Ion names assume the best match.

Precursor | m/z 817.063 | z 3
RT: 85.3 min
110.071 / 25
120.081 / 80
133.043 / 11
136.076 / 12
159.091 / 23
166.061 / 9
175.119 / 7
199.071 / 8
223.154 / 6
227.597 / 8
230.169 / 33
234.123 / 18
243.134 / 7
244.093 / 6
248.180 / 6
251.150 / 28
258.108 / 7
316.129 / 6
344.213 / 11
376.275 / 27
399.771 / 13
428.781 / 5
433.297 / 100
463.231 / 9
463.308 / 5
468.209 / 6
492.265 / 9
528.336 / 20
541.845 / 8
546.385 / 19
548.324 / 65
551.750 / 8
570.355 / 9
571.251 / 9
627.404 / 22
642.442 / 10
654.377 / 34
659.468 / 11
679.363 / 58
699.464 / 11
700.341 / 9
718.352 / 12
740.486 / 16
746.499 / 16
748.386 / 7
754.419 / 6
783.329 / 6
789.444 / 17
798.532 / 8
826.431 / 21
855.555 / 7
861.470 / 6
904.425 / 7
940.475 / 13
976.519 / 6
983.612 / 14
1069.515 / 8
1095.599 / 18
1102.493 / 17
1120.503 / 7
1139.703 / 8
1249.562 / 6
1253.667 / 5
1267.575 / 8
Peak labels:
y1 +K[TMT6plex] 376.275
y2 +G 433.297
y3 +D 548.324
y4 +M 679.363
y5 +F 826.431
y6 +N 940.475
y7 +E 1069.515
b2 +LH 251.150
b4 +PD 463.231
b7 +PGT 718.352
b8 +W 904.425
b10 +ES 1120.503
b11 +F 1267.575
b7-H2O 700.341
b10-H2O 1102.493
b10-H2O++ 551.750
b11-H2O 1249.562
a2 223.154
int(LE) 243.134
int(EN) 244.093
int(WE) 316.129
int(PDPGT) 468.209
int(PGTWE) 571.251
imm(H) 110.071
imm(F) 120.081
imm(W) 159.091
whole tag 230.169
Matches:
1. LHPDPGTWESFLENFMDGK[TMT6plex]	0.99
Elemental formula: C109[13C]4H162N25[15N]O33S | Monoisotopic mass: 2448.1623 Da | Intensity explained: 59% | Bond coverage: 13 of 18 | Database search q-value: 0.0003 | Neutral mass: 2448.167 Da | Order not fixed by the main ion series: L1-H2, P3-D4, P5-T7, E9-S10

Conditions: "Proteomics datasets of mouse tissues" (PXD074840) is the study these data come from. The material is from Mus musculus. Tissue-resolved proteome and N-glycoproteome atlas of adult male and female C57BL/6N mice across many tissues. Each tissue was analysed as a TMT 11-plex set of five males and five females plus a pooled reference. Conditions of this sample: strain: C57BL/6N; sex: male and female mixed in TMT set. Digested with trypsin. Mass spectrometer: Orbitrap Exploris 240. Fragmentation method: HCD.